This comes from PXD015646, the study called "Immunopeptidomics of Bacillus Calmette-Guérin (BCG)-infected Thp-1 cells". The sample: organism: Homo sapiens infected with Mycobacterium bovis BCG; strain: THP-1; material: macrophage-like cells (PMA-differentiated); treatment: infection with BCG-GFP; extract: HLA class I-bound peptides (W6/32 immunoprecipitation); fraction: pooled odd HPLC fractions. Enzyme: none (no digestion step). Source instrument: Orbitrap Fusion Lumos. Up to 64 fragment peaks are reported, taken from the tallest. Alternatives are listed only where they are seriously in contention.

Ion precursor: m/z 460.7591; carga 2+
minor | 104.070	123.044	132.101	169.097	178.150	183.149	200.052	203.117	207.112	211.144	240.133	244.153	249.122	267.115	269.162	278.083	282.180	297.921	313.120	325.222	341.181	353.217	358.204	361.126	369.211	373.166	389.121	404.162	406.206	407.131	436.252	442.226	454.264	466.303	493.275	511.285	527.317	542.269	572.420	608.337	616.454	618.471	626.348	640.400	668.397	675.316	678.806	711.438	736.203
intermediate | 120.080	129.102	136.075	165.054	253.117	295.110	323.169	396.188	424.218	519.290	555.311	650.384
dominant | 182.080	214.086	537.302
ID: IPAATTIAY
ID confidence: very strong
Intensity explained: 47%; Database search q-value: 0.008; Protein: Gasdermin-E (GSDME, O60443); Position in protein: 211-219; Precursor neutral mass: 919.504 Da
Ions assigned:
182.080  y1
253.117  y2
211.144  b2
282.180  b3
353.217  b4
454.264  b5
555.311  b6
668.397  b7
436.252  b5-H2O
537.302  b6-H2O
650.384  b7-H2O
183.149  a2
325.222  a4
527.317  a6
640.400  a7
169.097  int PA
240.133  int PAA
341.181  int PAAT
442.226  int PAATT
136.075  imm. Y